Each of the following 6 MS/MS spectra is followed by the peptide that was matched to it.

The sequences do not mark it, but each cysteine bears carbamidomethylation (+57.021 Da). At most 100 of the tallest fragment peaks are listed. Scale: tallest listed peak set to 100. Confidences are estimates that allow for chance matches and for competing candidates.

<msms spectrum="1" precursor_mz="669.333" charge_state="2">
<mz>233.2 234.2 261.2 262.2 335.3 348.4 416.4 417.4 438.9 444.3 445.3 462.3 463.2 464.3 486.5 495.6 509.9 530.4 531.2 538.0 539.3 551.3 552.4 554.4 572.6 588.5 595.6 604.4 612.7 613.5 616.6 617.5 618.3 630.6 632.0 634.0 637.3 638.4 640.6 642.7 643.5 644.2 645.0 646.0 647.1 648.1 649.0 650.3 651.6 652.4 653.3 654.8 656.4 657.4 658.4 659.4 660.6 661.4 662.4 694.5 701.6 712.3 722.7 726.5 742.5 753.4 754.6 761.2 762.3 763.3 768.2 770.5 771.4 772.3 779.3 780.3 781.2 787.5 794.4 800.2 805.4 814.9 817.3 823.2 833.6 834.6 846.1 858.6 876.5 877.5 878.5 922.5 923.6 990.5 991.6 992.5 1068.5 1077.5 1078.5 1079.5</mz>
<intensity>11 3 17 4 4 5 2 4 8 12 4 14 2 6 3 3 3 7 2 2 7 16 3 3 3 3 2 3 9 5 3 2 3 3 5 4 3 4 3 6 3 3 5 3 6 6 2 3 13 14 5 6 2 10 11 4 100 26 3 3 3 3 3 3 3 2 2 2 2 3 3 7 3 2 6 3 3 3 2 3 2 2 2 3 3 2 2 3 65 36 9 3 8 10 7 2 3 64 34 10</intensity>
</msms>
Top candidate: LFSNPDLSESTK
Estimated confidence: 0.99
Next best: -
Neutral mass: 1336.651 Da
Fragment annotation: a2 (233.2), b2 (261.2), y3 (335.3), b4-18 (444.3), b4 (462.3), b4 isotope (463.2), y4 (464.3), y5 (551.3), y5 isotope (552.4), y11^2+ (612.7), b6-18 (656.4), b6-17 (657.4), p-18^2+ (660.6), b7 (787.5), y8 (876.5), y8 isotope (877.5), y9 (990.5), y9 isotope (991.6), y10 (1077.5), y10 isotope (1078.5)

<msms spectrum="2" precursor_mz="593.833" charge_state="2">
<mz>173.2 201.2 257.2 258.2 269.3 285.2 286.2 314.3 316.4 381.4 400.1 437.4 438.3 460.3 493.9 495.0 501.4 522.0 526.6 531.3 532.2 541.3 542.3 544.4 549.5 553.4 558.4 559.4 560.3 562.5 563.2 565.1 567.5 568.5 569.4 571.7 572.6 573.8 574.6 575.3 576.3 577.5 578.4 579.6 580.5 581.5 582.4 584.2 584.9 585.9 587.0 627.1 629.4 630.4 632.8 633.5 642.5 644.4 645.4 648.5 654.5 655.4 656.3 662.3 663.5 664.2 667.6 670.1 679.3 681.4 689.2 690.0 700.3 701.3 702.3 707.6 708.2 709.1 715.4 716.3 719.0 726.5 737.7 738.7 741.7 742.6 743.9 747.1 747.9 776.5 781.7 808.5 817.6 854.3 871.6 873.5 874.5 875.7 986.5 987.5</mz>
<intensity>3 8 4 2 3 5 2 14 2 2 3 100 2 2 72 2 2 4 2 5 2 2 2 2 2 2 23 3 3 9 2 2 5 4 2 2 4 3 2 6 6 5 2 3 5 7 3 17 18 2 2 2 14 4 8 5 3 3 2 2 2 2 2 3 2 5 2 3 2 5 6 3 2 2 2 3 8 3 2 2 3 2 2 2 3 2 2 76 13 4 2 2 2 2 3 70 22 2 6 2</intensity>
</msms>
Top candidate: TVLPFAPASQR
Estimated confidence: 0.99
Next best: -
Neutral mass: 1185.651 Da
Fragment annotation: a2 (173.2), b2 (201.2), y2-18 (285.2), b3 (314.3), y8^2+ (437.4), y9^2+ (493.9), y5 or b5 (558.4), p-18^2+ (584.9), y6 or b6 (629.4), y7 (776.5), y8 (873.5), y8 isotope (874.5), y9 (986.5), y9 isotope (987.5)

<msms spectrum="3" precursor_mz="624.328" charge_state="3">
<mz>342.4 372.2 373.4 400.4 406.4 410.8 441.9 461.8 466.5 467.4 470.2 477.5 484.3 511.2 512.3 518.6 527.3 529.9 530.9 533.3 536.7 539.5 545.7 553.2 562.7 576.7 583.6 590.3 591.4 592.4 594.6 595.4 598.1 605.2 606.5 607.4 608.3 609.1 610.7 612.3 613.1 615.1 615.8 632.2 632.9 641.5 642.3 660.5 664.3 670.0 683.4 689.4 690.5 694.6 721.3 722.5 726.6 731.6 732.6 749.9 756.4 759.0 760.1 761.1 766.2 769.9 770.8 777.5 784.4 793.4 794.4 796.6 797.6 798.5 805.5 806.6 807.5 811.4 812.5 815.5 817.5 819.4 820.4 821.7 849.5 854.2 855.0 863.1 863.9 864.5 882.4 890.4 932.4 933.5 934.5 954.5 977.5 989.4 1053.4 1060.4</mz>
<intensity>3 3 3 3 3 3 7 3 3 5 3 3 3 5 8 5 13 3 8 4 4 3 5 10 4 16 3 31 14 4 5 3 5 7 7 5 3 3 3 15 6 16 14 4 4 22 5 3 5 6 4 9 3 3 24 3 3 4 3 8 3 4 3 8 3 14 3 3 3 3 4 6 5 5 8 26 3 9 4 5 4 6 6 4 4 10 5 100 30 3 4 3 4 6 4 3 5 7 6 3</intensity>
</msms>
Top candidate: QILEQAQAGDQVGCLIK
Estimated confidence: 0.99
Next best: -
Neutral mass: 1869.962 Da
Fragment annotation: y3 (373.4), b4 (484.3), y10^2+ (530.9), y4 (533.3), y5 (590.3), y5 isotope (591.4), b5 (612.3), b12^2+ (641.5), b6 (683.4), y6 (689.4), y6 isotope (690.5), b15^2+ or y15-18^2+ (806.6), b7 (811.4), b7 isotope (812.5), y7 (817.5), b16-18^2+ (854.2), b16^2+ (863.1), b8 (882.4), y8 (932.4), y9 (989.4)

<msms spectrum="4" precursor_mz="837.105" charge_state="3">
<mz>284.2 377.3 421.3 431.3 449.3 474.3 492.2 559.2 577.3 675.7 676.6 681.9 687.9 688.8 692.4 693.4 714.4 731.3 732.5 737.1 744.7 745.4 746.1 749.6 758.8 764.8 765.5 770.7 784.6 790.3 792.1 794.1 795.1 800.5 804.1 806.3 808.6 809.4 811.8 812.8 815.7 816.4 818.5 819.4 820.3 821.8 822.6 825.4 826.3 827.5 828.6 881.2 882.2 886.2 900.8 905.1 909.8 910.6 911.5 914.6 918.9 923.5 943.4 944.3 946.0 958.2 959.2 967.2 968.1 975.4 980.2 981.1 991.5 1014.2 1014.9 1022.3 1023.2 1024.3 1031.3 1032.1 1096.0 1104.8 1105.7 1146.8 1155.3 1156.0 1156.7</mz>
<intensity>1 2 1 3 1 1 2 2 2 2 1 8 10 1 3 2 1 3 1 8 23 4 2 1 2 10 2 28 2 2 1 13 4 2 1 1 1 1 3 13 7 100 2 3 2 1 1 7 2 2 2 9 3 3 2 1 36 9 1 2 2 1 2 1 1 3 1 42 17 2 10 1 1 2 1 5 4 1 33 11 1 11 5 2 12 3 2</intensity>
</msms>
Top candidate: TVTFQDGSSVPYTSLVIATGGRPR
Estimated confidence: 0.90
Next best: -
Neutral mass: 2508.293 Da
Fragment annotation: b4-18 (431.3), y20-18^3+ (681.9), y20^3+ (687.9), y21^3+ (737.1), y14^2+ (744.7), y22^3+ (770.7), y15^2+ (794.1), b8-17 (819.4), y17^2+ (881.2), y18^2+ (909.8), y19^2+ (967.2), y20^2+ (1031.3), y21^2+ (1104.8), y22^2+ (1155.3)

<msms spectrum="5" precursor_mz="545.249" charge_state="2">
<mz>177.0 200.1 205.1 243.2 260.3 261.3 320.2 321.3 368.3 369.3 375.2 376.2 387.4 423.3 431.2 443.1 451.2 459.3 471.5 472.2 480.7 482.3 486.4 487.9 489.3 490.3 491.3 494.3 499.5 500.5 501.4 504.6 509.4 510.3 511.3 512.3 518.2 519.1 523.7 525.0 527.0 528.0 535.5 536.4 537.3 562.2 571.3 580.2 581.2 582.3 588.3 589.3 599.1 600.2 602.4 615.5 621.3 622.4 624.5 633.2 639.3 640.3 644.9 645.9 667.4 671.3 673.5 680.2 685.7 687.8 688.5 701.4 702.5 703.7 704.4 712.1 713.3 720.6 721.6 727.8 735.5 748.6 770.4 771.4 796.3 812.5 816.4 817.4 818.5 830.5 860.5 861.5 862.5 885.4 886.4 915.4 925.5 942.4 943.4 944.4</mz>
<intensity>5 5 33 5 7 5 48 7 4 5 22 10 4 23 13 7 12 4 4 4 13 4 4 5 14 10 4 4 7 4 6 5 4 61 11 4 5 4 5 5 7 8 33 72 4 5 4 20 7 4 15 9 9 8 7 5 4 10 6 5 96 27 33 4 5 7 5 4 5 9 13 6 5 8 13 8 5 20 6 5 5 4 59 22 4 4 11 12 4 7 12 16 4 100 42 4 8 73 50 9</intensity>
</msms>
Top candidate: FGDMESYLK
Estimated confidence: 0.99
Next best: -
Neutral mass: 1088.483 Da
Fragment annotation: a2 (177.0), b2 (205.1), y2-17 (243.2), y2 (260.3), b3 or y5^2+ (320.2), y3 (423.3), b4 (451.2), y4 (510.3), y4 isotope (511.3), p-18^2+ (536.4), b5-18 (562.2), b5 (580.2), b5 isotope (581.2), y5-18 (621.3), y5 (639.3), y5 isotope (640.3), y6 (770.4), y6 isotope (771.4), y7 (885.4), y7 isotope (886.4), y8 (942.4)

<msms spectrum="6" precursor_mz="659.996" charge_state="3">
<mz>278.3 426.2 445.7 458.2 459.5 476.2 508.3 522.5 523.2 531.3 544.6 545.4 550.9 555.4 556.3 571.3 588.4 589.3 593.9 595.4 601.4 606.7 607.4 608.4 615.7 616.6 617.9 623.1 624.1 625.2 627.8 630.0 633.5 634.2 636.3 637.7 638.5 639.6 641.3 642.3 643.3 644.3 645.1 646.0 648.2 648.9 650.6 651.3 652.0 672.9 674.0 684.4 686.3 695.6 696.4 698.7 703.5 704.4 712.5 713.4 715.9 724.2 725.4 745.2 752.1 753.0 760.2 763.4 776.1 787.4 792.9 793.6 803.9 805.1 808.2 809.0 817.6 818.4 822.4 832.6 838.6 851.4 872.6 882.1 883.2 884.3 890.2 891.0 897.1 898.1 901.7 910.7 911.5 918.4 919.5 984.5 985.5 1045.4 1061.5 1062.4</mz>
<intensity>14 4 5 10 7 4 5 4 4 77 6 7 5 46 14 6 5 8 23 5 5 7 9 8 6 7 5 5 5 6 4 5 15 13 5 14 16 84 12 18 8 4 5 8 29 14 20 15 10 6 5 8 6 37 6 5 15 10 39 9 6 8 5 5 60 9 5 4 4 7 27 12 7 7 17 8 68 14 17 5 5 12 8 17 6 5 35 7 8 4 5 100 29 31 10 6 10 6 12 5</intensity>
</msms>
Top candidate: GTGEMLDWFEKEPALVR
Estimated confidence: 0.99
Next best: -
Neutral mass: 1976.966 Da
Fragment annotation: y5^2+ (278.3), b5 (476.2), y5 (555.4), y5 isotope (556.3), b6 (589.3), y15^3+ (607.4), y16^3+ (641.3), b11^2+ (648.2), y6 (684.4), y11^2+ (695.6), b12-18^2+ (703.5), b12^2+ (712.5), y12^2+ (752.1), y13^2+ (817.6), y14^2+ (882.1), b8 (890.2), b8 isotope (891.0), y15^2+ (910.7)

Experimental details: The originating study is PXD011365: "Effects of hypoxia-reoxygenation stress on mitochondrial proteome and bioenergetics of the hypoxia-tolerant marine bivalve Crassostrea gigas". Species sampled: Magallana gigas. Proteins were subjected to digestion with trypsin. Fragment tolerance: 0.5 m/z.